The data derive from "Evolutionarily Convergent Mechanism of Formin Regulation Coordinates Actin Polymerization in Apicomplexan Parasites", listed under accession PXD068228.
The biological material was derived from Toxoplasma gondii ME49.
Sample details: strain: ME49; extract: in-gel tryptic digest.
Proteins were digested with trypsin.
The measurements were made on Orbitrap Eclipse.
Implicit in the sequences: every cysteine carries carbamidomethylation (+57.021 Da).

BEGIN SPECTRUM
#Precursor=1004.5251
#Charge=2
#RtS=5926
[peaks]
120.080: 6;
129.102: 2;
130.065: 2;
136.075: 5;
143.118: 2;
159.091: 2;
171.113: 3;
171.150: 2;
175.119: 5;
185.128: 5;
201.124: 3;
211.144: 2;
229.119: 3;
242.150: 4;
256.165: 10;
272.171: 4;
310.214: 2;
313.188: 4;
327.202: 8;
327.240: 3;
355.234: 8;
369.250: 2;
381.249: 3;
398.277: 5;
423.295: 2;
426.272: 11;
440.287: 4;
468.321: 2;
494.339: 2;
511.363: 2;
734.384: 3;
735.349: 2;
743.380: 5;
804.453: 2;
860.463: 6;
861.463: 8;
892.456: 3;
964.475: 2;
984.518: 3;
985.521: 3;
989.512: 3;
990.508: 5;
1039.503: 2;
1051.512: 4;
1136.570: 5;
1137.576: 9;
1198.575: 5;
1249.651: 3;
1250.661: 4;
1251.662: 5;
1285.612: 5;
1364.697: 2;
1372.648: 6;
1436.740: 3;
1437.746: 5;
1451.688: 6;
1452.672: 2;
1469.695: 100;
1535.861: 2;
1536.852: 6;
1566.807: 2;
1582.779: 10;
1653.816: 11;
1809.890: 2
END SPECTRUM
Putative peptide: ALAVALPSSFSTEEMSLVR [99%]
Modified residues: none
Mass error: +0.5 ppm
Intensity explained: 62%
Taxon: Toxoplasma gondii
Measured neutral mass: 2007.036 Da
Order not fixed by the main ion series: A1-L2, T12-E13, E14-V18
Interpreted peaks: 1469.70 [y13], 426.27 [b5], 1653.82 [y15], 256.17 [b3], 1582.78 [y14], 355.23 [b4], 120.08 [imm(F)], 1372.65 [y12], 1451.69 [y13-H2O], 175.12 [y1], 1285.61 [y11], 185.13 [b2], 398.28 [a5], 1198.58 [y10], 1051.51 [y9], 242.15 [int(AVA)], 201.12 [int(SL)], 327.24 [a4], 171.11 [int(AV)], 381.25 [int(VALP)], 734.38 [y6], 211.14 [int(LP)], 735.35 [y13++], 143.12 [int(AV-CO)], 964.48 [y8], 1452.67 [y13-NH3]